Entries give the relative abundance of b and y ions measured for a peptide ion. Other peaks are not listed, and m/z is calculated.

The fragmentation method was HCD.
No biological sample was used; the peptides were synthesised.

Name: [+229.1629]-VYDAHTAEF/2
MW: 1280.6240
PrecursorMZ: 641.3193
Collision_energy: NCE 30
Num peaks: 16
166.086 2 y1
295.129 6 y2
329.239 5 b1
366.166 2 y3
408.216 80 b5 2+
458.740 100 b6 2+
467.214 2 y4
492.302 2 b2
494.258 49 b7 2+
558.780 97 b8 2+
604.273 4 y5
607.329 65 b3
675.310 7 y6
678.366 69 b4
815.425 26 b5
916.473 3 b6

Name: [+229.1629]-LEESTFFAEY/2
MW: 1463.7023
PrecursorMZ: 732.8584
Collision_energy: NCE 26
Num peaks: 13
182.081 10 y1
311.124 7 y2
343.254 1 b1
382.161 3 y3
472.297 2 b2
529.229 3 y4
601.339 4 b3
688.371 5 b4
789.419 28 b5
936.488 100 b6
1083.556 48 b7
1154.593 37 b8
1283.636 9 b9

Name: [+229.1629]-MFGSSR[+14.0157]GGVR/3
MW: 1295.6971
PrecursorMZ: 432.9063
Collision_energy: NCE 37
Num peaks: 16
175.119 100 y1
274.187 12 y2
279.677 7 y5 2+
331.209 10 y3
361.211 100 b1
366.709 7 y7 2+
388.230 97 y4
395.220 23 y8 2+
455.244 8 b6 2+
468.754 84 y9 2+
508.279 67 b2
512.266 23 b8 2+
561.800 10 b9 2+
565.301 90 b3
652.333 45 b4
739.365 18 b5

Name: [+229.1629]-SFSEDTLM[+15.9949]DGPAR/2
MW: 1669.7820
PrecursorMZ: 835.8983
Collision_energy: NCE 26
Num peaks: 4
400.230 100 y4
795.372 29 b5
876.424 14 y8
1271.566 43 b9

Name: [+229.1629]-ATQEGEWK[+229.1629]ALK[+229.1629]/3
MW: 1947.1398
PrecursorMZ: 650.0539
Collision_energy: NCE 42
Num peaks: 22
301.207 80 b1
376.276 100 y1
402.255 40 b2
459.331 14 y4 2+
489.360 48 y2
530.314 34 b3
552.371 36 y5 2+
560.397 77 y3
616.892 7 y6 2+
645.403 29 y7 2+
659.356 36 b4
694.882 27 b8 2+
709.924 9 y8 2+
716.378 21 b5
730.401 27 b9 2+
773.953 10 y9 2+
786.943 9 b10 2+
824.477 15 y10 2+
845.420 48 b6
917.655 11 y4
1031.500 17 b7
1289.798 6 y7

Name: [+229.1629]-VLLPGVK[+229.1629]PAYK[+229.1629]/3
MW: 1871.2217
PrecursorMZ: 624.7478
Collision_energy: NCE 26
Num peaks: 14
329.239 20 b1
376.276 4 y1
442.323 20 b2
532.847 20 y5 2+
539.339 4 y2
555.407 44 b3
583.407 100 b7 2+
659.418 100 y8 2+
667.452 4 b9 2+
707.429 56 y4
715.960 20 y9 2+
748.984 8 b10 2+
772.502 40 y10 2+
808.549 8 b6

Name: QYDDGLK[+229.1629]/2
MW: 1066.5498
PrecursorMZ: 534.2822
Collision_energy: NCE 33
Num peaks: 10
292.129 6 b2
376.276 100 y1
407.156 2 b3
470.253 1 y6 2+
489.360 22 y2
522.183 1 b4
546.381 54 y3
661.408 26 y4
776.435 44 y5
939.498 5 y6

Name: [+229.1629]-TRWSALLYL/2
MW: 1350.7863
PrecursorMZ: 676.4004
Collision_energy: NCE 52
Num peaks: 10
132.102 26 y1
295.165 31 y2
331.218 65 b1
380.719 100 b4 2+
416.237 37 b5 2+
472.779 20 b6 2+
487.319 61 b2
760.430 81 b4
831.467 65 b5
944.552 19 b6

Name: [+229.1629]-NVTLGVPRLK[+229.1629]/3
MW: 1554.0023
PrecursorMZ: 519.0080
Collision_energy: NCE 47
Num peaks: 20
344.213 100 b1
371.760 18 y4 2+
376.276 70 y1
421.295 2 y5 2+
443.282 70 b2
449.805 4 y6 2+
489.360 69 y2
506.347 6 y7 2+
533.832 5 b8 2+
544.329 88 b3
556.871 8 y8 2+
606.406 5 y9 2+
657.413 29 b4
714.435 85 b5
742.514 12 y4
813.503 10 b6
898.604 12 y6
1011.688 8 y7
1112.735 6 y8
1211.804 2 y9

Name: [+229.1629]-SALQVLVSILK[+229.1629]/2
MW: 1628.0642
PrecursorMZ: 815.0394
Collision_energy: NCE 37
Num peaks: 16
317.202 24 b1
376.276 100 y1
388.239 12 b2
489.360 52 y2
501.323 22 b3
602.444 12 y3
629.382 52 b4
689.476 39 y4
728.450 31 b5
788.544 21 y5
841.534 27 b6
901.628 29 y6
940.603 24 b7
1000.697 11 y7
1027.635 10 b8
1128.755 11 y8

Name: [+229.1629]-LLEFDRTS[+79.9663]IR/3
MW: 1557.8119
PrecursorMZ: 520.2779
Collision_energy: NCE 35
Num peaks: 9
175.119 87 y1
288.203 100 y2
343.254 47 b1
456.338 49 b2
502.292 32 b6 2+
552.816 7 b7 2+
585.381 91 b3
732.449 10 b4
847.476 34 b5

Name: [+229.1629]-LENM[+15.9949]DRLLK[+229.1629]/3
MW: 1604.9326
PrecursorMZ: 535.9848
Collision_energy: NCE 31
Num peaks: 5
376.276 67 y1
379.776 100 y4 2+
472.297 33 b2
489.360 67 y2
602.444 33 y3

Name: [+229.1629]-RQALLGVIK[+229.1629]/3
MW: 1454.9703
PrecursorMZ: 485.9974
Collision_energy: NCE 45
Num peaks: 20
193.639 16 b1 2+
257.669 32 b2 2+
293.187 43 b3 2+
349.729 26 b4 2+
376.276 100 y1
386.271 27 b1
406.271 13 b5 2+
434.782 38 b6 2+
484.316 5 b7 2+
489.360 64 y2
514.330 9 b2
585.367 20 b3
588.428 9 y3
645.450 34 y4
698.451 17 b4
758.534 8 y5
811.535 6 b5
868.557 29 b6
871.618 1 y6
967.625 5 b7